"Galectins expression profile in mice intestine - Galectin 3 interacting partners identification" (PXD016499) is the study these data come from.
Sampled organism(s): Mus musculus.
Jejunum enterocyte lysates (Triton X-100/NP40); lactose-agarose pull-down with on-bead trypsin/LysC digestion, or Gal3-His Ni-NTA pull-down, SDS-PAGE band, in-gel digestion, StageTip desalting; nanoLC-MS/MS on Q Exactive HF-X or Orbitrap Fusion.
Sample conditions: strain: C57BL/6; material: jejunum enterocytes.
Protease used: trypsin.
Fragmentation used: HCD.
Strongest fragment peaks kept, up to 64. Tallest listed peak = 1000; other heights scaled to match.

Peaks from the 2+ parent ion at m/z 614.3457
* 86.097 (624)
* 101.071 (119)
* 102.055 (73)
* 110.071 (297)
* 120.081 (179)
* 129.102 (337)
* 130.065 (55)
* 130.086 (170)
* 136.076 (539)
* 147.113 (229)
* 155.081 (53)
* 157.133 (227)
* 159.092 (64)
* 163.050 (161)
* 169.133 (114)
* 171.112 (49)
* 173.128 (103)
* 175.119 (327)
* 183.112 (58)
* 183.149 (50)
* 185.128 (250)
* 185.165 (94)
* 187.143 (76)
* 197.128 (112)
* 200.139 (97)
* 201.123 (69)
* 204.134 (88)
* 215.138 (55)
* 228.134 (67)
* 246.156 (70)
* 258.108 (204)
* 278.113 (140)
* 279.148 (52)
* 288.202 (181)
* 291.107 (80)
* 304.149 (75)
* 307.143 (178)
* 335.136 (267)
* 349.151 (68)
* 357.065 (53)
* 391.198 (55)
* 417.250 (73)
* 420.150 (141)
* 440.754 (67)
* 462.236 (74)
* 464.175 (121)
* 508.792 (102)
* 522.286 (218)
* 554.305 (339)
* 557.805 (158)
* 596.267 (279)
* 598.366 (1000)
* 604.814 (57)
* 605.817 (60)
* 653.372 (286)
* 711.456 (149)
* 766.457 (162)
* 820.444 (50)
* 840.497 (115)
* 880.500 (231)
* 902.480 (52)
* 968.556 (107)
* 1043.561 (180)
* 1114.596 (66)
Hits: {"IAYNLVHELR": "99%"}
Molecular formula: C56H90N16O15
Calculated mass: 1226.6772 Da
Bond coverage: 9 of 9
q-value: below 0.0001
Protein: Trafficking protein particle complex subunit 11 (Trappc11, B2RXC1)
Organism: Mus musculus
Precursor neutral mass: 1226.677 Da
Residues the ladder does not order: none
Matched peaks: 86.097 immonium L/I; 102.055 immonium E; 110.071 immonium H; 136.076 immonium Y; 157.133 a2; 175.119 y1; 185.128 b2; 200.139 internal-NL-CO; 228.134 internal-NL; 278.113 internal-YN; 288.202 y2; 349.151 internal-AYN; 391.198 internal-YNL; 417.250 y3; 440.754 y7^2; 462.236 b4; 522.286 y8^2; 554.305 y4; 557.805 y9^2; 653.372 y5; 766.457 y6; 880.500 y7; 1043.561 y8; 1114.596 y9